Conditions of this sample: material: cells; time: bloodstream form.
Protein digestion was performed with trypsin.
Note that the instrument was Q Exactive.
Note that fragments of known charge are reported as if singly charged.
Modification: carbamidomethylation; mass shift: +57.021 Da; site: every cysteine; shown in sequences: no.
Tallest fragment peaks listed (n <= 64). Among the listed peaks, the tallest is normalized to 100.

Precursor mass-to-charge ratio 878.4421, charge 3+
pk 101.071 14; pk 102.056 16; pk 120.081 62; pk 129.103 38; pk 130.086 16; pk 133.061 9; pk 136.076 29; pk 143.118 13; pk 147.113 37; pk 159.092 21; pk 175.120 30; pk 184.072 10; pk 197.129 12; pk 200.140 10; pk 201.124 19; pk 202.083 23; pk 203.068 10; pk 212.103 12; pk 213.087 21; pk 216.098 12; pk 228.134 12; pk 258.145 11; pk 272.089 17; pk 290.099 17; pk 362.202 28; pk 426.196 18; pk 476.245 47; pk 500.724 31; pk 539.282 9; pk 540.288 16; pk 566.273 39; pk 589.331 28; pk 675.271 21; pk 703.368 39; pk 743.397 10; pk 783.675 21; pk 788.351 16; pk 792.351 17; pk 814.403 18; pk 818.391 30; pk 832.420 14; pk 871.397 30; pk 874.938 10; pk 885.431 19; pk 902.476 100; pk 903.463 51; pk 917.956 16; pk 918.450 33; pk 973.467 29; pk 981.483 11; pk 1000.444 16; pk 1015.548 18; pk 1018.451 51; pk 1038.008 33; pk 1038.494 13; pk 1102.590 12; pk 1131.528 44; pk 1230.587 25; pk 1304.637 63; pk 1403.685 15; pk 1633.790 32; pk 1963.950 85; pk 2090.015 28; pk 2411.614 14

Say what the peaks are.
101.071 immonium Q; 102.056 immonium E; 129.103 y1-H2O; 130.086 y1-NH3; 147.113 y1; 184.072 internal NS-H2O; 200.140 internal NI-CO; 201.124 b2; 202.083 internal NS; 216.098 internal SQ; 228.134 internal NI; 258.145 y2-NH3; 272.089 internal SDS-H2O; 290.099 internal SDS; 362.202 y3; 476.245 y4; 589.331 y5; 675.271 b6; 703.368 y6; 788.351 b7; 814.403 y7-NH3; 871.397 b8-H2O; 885.431 y8-NH3; 902.476 y8; 1000.444 b9-H2O; 1015.548 y9; 1018.451 b9; 1102.590 y10; 1131.528 b10; 1230.587 b11; 1304.637 y12; 1403.685 y13

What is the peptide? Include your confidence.
ISQCDALTELVVSDSIAQNINSQK (confident)

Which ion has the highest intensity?
The signal at m/z 902.476 corresponds to y8, namely the last 8 residues (AQNINSQK), charge 1+.

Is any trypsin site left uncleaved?
Zero missed sites.

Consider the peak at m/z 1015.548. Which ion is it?
m/z 1015.548 represents y9, namely the last 9 residues (IAQNINSQK), charge 1+.

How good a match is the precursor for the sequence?
The mass error is +1.2 ppm, as the calculated m/z is 878.4411.